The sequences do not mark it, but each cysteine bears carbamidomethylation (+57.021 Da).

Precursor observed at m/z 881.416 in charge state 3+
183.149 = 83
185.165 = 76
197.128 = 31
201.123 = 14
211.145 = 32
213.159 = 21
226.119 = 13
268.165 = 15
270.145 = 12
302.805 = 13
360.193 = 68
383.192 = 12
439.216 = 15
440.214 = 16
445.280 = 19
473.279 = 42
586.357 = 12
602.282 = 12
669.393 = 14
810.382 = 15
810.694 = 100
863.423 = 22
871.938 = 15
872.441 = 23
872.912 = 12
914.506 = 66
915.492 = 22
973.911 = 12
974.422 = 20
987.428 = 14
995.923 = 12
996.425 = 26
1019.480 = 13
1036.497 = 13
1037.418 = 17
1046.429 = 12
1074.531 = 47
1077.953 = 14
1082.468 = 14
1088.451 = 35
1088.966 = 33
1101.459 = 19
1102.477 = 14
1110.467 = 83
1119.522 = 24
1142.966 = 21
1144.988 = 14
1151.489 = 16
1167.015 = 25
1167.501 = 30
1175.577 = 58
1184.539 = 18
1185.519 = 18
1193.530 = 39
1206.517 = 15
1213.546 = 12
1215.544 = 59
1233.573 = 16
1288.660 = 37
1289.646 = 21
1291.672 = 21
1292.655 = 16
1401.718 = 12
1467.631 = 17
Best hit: VIPLGGDCTVYPVFVNEAAYYEK + a potassium ion in place of a proton (+37.956 Da) (site open)
Probability correct: 30%
Labelled peaks:
185.165	a2
213.159	b2
268.165	int. PLG
360.193	int. VYP
439.216	y3
440.214	int. PLGGD
602.282	y4
810.694	y21^3
987.428	y16-NH3^2
995.923	y16^2
996.425	y16^2+i
1101.459	y19-H2O^2
1110.467	y19^2
1167.015	y20^2
1175.577	b11
1206.517	y21-H2O^2
1215.544	y21^2
1467.631	y12

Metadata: The sample originates from Mus musculus. Experimental condition: strain: C57BL/6; material: jejunum enterocytes. The protease here was trypsin. Fragmentation technique: HCD.